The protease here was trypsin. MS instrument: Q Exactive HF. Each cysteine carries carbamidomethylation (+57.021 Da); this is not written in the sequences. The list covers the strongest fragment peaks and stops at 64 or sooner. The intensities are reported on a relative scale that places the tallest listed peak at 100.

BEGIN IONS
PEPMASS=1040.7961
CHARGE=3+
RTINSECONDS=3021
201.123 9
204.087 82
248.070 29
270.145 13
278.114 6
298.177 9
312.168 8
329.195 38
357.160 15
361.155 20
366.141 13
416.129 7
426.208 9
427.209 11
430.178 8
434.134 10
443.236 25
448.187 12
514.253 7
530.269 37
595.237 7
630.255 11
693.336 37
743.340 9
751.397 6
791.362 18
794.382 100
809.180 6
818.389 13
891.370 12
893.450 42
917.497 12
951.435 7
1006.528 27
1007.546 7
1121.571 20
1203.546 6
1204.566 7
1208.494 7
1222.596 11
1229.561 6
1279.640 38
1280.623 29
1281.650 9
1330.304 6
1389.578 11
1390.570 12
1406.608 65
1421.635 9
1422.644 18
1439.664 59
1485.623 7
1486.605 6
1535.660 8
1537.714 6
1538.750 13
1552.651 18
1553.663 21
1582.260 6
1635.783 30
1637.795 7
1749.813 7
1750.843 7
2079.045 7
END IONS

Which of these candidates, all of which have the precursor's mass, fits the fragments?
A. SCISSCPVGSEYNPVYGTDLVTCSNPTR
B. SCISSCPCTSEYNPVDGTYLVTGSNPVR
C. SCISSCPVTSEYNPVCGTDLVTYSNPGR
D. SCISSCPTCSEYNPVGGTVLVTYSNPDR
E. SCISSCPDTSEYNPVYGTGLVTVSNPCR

Candidate C, SCISSCPVTSEYNPVCGTDLVTYSNPGR. The b and y ion matches total 4 for A, 3 for B, 21 for C, 4 for D and 3 for E.

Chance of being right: 0.99
Marked peaks:
internal IS 201.123
b2+ 248.070
internal YN 278.114
internal PVT 298.177
y3-NH3+ 312.168
y3+ 329.195
internal CPV 357.160
b3+ 361.155
y4-NH3+ 426.208
b4-H2O+ 430.178
internal CGTD 434.134
y4+ 443.236
b4+ 448.187
internal PVTSE 514.253
y5+ 530.269
internal PVCGTD 630.255
y6+ 693.336
y7+ 794.382
y15++ 818.389
b8+ 891.370
y8+ 893.450
y9+ 1006.528
y10+ 1121.571
y22-H2O++ 1204.566
b11+ 1208.494
y11+ 1222.596
y12+ 1279.640
y13-H2O+ 1421.635
y13-NH3+ 1422.644
y13+ 1439.664
b13+ 1485.623
y14+ 1538.750
y15+ 1635.783
y16+ 1749.813